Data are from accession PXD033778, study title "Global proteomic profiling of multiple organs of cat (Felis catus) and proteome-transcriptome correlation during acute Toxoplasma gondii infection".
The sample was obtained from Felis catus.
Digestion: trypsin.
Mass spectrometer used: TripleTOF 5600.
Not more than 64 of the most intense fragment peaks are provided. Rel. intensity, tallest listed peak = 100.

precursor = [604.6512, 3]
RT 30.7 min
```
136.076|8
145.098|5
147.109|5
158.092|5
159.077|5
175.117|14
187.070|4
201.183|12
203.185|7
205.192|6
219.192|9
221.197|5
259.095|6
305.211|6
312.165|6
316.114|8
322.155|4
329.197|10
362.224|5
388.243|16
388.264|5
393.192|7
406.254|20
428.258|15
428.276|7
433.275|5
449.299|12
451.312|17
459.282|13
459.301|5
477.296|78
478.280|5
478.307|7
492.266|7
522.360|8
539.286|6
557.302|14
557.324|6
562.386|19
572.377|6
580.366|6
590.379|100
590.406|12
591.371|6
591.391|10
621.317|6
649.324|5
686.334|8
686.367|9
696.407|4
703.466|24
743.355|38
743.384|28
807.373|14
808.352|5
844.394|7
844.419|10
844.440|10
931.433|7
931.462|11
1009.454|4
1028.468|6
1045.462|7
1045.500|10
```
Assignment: [iTRAQ8plex]-TALINSTGEEVAM[Oxidation]R
Estimated confidence: 0.99
Elemental formula: C68[13C]7H130N21[15N]O27S
Organism: Felis catus
Residues whose order the peaks leave open: N5-T7, G8-E10
Peaks accounted for: 158.092 y1-NH3, 159.077 internal-TG, 175.117 y1, 187.070 internal-GE, 305.211 whole tag, 316.114 internal-GEE, 322.155 y2, 393.192 y3, 406.254 b1, 428.258 y4-CH4SO, 449.299 a2, 459.282 b2-H2O, 477.296 b2, 492.266 y4, 557.302 y5-CH4SO, 562.386 a3, 572.377 b3-H2O, 590.379 b3, 703.466 b4, 807.373 y7, 844.419 y8-CH4SO